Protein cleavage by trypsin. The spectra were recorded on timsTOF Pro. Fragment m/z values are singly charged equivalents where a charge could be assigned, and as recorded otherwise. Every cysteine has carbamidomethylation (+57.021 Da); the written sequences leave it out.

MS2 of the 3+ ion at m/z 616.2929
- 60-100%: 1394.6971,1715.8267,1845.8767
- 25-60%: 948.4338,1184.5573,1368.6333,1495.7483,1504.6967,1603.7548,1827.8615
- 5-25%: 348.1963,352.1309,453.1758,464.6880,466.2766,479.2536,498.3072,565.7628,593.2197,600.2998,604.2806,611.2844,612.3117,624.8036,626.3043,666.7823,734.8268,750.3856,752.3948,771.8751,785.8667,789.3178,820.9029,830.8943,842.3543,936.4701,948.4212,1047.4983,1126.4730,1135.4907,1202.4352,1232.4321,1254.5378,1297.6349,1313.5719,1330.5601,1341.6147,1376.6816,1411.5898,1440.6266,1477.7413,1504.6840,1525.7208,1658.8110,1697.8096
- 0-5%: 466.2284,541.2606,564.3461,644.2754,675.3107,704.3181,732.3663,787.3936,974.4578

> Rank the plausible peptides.
MGYTPLHVGCHYGNIK
Match confidence: very high, 99%

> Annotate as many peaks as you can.
mz,ion
1394.6971,y12
1715.8267,y15
1495.7483,y13
1184.5573,y10
948.4338,y8
1697.8096,y15-H2O
1658.8110,y14
1047.4983,y9
1477.7413,y13-H2O
453.1758,b4
1297.6349,y11
820.9029,y14-H2O++
352.1309,b3